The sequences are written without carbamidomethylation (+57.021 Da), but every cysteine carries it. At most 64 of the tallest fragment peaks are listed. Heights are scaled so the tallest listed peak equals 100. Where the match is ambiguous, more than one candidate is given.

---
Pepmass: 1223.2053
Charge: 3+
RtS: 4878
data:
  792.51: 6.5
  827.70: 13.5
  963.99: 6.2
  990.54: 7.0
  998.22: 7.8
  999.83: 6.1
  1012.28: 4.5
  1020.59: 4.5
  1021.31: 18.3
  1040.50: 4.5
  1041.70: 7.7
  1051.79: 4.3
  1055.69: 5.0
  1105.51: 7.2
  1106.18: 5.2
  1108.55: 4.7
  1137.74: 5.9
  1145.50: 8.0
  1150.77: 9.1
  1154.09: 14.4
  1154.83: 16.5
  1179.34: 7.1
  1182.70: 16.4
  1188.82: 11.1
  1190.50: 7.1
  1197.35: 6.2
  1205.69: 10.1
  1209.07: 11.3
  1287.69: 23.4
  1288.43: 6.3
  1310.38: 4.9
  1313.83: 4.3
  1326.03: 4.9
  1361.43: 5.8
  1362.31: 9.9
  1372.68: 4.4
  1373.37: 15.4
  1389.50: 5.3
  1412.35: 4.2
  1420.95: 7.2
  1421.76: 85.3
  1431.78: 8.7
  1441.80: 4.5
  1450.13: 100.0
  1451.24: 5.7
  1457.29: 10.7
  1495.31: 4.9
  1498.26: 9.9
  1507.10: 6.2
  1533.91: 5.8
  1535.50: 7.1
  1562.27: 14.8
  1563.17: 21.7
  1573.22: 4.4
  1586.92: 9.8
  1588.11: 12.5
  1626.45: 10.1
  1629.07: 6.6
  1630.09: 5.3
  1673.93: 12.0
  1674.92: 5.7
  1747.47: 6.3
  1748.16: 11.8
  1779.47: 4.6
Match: GSQGSQGPAGPP(+15.99)GPP(+15.99)GPP(+15.99)GPP(+15.99)GVSGGGYDFGFEGDFYR [25%]; alternatively GSQGSQGPAGPP(+15.99)GPP(+15.99)GPP(+15.99)GP(+15.99)PGVSGGGYDFGFEGDFYR [5%]
Neutral mass: 3666.594 Da
Ions assigned (best match): 827.70 (b10), 990.54 (y8), 998.22 (b23++), 1041.70 (b24++), 1137.74 (y9), 1154.09 (y22++), 1182.70 (y23++), 1287.69 (y25++ or b15-NH3), 1450.13 (y29++), 1533.91 (y31++), 1562.27 (y32++), 1586.92 (y14), 1626.45 (y33++), 1629.07 (b19), 1630.09 (b19 iso1), 1673.93 (y15), 1674.92 (y15 iso1), 1747.47 (b37++)

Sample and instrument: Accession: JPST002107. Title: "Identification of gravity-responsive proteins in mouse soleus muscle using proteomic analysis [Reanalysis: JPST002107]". The sample derives from Mus musculus. Soleus muscle proteins, apparently split into soluble and insoluble fractions, tryptic digestion, LC-MS/MS data-dependent acquisition on LTQ Orbitrap Elite; Mascot search against UniProt, 1% FDR; label-free quantification in Progenesis. Proteins were cut into peptides with trypsin. Recorded on LTQ Orbitrap Elite. Fragments were measured at unit resolution, so match them within 0.5 m/z.